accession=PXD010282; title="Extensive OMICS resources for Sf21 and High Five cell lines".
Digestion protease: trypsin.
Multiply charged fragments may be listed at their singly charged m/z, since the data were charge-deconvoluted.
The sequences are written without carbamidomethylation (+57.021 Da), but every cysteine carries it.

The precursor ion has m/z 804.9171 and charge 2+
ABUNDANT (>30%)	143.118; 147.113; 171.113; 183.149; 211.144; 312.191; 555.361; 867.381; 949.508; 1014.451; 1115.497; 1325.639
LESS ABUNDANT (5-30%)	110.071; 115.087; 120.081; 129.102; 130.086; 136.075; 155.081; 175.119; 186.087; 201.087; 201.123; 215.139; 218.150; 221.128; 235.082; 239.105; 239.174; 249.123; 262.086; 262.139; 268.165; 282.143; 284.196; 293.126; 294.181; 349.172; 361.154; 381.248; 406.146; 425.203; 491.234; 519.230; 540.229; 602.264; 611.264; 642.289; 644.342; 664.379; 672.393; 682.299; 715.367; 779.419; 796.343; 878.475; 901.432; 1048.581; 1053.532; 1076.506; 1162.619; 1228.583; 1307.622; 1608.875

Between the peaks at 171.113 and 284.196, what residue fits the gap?
The peaks are 113.083 apart, matching leucine or isoleucine (L/I) with residue mass 113.084.

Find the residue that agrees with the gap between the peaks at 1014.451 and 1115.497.
The interval measures 101.046 and matches threonine (T), residue mass 101.048.

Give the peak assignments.
183.149 (int. LP-CO) | 1115.497 (y10) | 211.144 (int. LP) | 171.113 (b2) | 867.381 (y8) | 1325.639 (y12) | 1014.451 (y9) | 143.118 (a2) | 147.113 (y1) | 312.191 (int. PLT) | 120.081 (imm(F)) | 425.203 (y3) | 796.343 (y7) | 129.102 (y1-H2O) | 540.229 (y4) | 294.181 (int. PLT-H2O) | 262.139 (y2) | 136.075 (imm(Y)) | 611.264 (y5) | 682.299 (y6) | 1228.583 (y11) | 1307.622 (y12-H2O) | 130.086 (y1-NH3) | 215.139 (int. LT) | 284.196 (b3) | 221.128 (int. TF-CO) | 249.123 (int. TF) | 186.087 (int. AN) | 381.248 (b4) | 644.342 (int. PLTFAN)

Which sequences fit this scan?
GLLPLTFANAADYDK - 0.99

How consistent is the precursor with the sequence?
Expected m/z 804.9170; deviation +0.1 ppm.

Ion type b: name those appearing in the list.
b2, b3 and b4.

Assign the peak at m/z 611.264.
The ion y5 gives the peak at m/z 611.264; it corresponds to the last 5 residues (ADYDK), charge 1+.

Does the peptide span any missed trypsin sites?
No missed sites.